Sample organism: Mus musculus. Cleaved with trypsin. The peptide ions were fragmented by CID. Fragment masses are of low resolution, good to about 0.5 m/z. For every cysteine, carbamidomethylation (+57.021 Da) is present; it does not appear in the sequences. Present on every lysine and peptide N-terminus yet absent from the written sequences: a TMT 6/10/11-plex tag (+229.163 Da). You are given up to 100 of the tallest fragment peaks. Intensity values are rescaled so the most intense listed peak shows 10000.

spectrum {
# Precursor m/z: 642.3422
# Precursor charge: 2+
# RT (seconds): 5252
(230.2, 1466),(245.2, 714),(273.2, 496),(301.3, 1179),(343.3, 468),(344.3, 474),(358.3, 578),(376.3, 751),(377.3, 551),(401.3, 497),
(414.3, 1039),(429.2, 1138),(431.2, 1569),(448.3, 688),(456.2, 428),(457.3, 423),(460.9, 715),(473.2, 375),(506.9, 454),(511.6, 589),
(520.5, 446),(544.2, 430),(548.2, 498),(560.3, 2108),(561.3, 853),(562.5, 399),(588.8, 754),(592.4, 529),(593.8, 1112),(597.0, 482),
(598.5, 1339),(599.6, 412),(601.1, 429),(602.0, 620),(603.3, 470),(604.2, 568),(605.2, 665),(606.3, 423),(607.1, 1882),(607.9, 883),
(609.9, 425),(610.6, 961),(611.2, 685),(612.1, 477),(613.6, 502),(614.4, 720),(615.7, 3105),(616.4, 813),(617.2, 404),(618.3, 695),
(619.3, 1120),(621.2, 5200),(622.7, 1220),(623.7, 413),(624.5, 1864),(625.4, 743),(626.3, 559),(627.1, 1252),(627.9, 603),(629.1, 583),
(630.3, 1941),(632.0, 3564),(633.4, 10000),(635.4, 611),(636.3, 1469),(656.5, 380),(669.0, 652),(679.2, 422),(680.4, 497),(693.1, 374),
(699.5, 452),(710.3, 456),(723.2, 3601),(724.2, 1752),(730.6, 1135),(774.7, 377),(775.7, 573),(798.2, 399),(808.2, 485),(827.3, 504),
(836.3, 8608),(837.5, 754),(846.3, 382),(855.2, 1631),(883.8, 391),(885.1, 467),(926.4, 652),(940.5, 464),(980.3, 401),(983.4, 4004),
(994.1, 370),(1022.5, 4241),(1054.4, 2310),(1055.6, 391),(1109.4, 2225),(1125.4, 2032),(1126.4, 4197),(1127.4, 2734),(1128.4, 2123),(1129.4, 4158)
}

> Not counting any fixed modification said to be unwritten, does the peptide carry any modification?
No reportable modification.

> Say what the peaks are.
273.2  a1
301.3  b1
429.2  b3
431.2  y3-NH3
448.3  y3
544.2  y4-NH3
560.3  b4
633.4  parent-H2O²⁺
723.2  b5
836.3  b6
837.5  b6 isotope
855.2  y6
926.4  y7
983.4  y8
1022.5  b7
1109.4  b8

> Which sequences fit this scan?
AGAMYLWSR
Reliability: high

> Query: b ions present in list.
b1, b3, b4, b5, b6, b7 and b8.

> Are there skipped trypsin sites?
No missed cleavages.

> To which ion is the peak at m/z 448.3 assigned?
Assignment for m/z 448.3: y3, i.e. the last 3 residues (WSR), charge 1+.